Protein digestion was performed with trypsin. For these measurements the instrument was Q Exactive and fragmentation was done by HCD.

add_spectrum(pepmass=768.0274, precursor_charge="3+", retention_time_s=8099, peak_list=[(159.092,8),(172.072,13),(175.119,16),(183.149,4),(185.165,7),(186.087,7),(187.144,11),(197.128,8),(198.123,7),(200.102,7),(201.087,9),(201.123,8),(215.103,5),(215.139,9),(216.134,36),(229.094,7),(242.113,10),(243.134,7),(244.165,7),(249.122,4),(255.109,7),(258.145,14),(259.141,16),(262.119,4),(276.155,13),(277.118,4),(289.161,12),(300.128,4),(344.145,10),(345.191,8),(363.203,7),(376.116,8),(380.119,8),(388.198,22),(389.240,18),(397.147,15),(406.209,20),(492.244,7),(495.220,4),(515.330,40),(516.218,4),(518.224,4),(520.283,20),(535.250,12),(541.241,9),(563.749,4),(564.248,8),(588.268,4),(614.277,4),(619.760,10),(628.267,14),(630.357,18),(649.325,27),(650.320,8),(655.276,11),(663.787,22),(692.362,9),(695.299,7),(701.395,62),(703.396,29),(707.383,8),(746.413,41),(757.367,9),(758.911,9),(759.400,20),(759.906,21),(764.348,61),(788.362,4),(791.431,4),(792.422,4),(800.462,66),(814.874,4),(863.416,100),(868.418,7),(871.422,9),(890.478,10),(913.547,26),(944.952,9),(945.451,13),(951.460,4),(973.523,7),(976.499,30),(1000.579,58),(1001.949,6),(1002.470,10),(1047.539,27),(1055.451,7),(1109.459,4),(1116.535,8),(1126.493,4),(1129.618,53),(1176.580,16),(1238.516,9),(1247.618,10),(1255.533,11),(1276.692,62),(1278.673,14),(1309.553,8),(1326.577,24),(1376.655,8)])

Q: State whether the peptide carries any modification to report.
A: None.

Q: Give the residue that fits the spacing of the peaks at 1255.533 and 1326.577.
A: Peak-to-peak difference 71.044; matches alanine (A), residue mass 71.037.

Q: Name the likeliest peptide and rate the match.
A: AGGNNFLDHEAEAIVDEMLEK, high, 99%

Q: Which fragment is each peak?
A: 276.155: y2, 389.240: y3, 520.283: y4, 649.325: y5, 764.348: y6, 863.416: y7, 976.499: y8, 1047.539: y9, 1176.580: y10, 1247.618: y11, 1376.655: y12, 757.367: y13^2+, 814.874: y14^2+, 871.422: y15^2+, 944.952: y16^2+, 186.087: b3, 300.128: b4, 1055.451: b10, 1126.493: b11, 563.749: b11^2+, 1255.533: b12, 628.267: b12^2+, 1326.577: b13, 663.787: b13^2+, 258.145: y2-18, 397.147: b5-17, 1109.459: b11-17, 1238.516: b12-17, 619.760: b12-17^2+, 1309.553: b13-17, 655.276: b13-17^2+, 229.094: int GGN, 344.145: int VDE, 376.116: int DEM, 495.220: int LDHE, 945.451: y16^2+ 13C

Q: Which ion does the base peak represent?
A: m/z 863.416 is assigned as y7, that is, the last 7 residues (VDEMLEK), charge 1+.

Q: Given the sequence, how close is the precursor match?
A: Theoretical m/z 768.0267; mass error +0.9 ppm.

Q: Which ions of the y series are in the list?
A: y2, y3, y4, y5, y6, y7, y8, y9, y10, y11, y12, y13, y14, y15 and y16.

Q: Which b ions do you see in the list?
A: b3, b4, b10, b11, b12 and b13.